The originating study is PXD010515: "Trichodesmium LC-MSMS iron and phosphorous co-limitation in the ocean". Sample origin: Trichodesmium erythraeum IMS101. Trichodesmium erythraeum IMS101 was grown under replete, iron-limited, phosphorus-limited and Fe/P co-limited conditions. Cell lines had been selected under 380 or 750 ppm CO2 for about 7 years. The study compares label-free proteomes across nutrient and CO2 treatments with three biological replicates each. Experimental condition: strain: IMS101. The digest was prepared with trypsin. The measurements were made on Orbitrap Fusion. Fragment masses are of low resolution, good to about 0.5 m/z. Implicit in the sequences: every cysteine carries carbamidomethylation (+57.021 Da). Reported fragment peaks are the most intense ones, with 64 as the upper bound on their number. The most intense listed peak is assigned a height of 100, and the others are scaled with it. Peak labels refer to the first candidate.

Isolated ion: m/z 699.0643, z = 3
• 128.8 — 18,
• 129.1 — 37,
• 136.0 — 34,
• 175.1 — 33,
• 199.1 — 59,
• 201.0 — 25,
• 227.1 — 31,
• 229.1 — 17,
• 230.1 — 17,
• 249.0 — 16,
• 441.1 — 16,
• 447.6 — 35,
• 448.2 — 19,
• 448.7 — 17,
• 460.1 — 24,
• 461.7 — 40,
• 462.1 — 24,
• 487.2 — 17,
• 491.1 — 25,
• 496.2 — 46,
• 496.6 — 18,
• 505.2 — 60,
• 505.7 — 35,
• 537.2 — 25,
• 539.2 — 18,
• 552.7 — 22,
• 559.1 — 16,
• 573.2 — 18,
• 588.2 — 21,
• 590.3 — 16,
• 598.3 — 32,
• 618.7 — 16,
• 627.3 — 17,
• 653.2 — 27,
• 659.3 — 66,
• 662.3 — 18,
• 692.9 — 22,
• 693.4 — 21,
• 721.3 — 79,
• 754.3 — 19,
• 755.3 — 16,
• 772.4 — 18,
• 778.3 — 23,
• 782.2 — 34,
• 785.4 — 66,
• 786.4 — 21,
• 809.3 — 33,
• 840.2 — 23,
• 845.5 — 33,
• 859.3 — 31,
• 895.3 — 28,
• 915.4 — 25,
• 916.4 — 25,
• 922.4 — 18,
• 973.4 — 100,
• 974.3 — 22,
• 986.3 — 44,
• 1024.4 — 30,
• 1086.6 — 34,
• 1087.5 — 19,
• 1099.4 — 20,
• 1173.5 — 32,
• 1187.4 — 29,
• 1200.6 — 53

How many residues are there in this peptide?
A total of 21 residues.

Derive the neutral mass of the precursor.
The value is 2094.171 Da, the product of (m/z − 1.00728) and 3.

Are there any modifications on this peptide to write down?
Modifications to report: none.

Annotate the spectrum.
973.4 y11
785.4 b7
659.3 y7
505.2 b9^2
496.2 b4-H2O
461.7 b8^2
129.1 a1
1086.6 y12
175.1 y1
845.5 b17-H2O^2
1173.5 y13
859.3 y9
653.2 b13-H2O^2
537.2 b16^3
692.9 parent-H2O^3
974.3 y11 M+1
552.7 b10-H2O^2
786.4 b7 M+1
588.2 y6
1087.5 y12 M+1
754.3 b15^2 or y8-H2O
662.3 b13^2
772.4 y8
922.4 b8
627.3 b5
229.1 y2-NH3
487.2 y5
618.7 b12^2
590.3 b11^2

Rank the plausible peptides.
RPLFLTGHSLGGSIATVAAAR, very high